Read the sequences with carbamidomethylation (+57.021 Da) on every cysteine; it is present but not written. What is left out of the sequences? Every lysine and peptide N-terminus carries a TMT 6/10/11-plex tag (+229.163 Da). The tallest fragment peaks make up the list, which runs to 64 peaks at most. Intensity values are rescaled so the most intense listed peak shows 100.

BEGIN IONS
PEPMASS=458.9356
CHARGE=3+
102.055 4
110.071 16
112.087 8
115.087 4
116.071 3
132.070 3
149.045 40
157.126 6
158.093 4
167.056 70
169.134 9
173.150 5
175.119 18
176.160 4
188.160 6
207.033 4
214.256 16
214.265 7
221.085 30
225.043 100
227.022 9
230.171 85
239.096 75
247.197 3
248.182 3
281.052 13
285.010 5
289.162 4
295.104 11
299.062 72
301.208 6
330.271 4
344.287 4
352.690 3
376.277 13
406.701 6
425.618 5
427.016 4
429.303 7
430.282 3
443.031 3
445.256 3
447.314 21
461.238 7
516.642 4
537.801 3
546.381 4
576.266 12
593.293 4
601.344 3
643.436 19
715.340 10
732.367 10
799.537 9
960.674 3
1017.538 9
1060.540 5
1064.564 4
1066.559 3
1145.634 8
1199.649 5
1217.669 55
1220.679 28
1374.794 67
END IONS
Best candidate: ACDRPVAK, probability 90%
Calculated monoisotopic mass: 1373.7855 Da
Explained intensity: 29%
Bonds covered: 7 of 7
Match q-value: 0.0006
Source protein: Active regulator of SIRT1 (RPS19BP1, Q86WX3)
Location: 103-110
Organism: Homo sapiens
Precursor neutral mass: 1373.785 Da
Peak labels:
m/z 112.087: immonium R-NH3
m/z 230.171: cleaved tag
m/z 301.208: b1
m/z 376.277: y1
m/z 406.701: b5-NH3++
m/z 429.303: y2-H2O
m/z 447.314: y2
m/z 461.238: b2
m/z 537.801: y7++
m/z 546.381: y3
m/z 576.266: b3
m/z 643.436: y4
m/z 715.340: b4-NH3
m/z 732.367: b4
m/z 799.537: y5
m/z 1374.794: prec

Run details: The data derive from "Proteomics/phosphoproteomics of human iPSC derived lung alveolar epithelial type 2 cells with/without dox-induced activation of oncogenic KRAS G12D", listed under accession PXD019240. organism=Homo sapiens. Experimental condition: strain: iPSC line with NKX2-1 GFP and SFTPC tdTomato reporters; material: iPSC-derived alveolar epithelial type 2 cells; genotype: doxycycline-inducible KRAS G12D in AAVS1; extract: whole proteome; tmt mix: doxycycline vs vehicle. The digesting enzyme was trypsin. Instrument = Q Exactive HF-X. Fragments with a clear isotope pattern were recalculated as singly charged ions.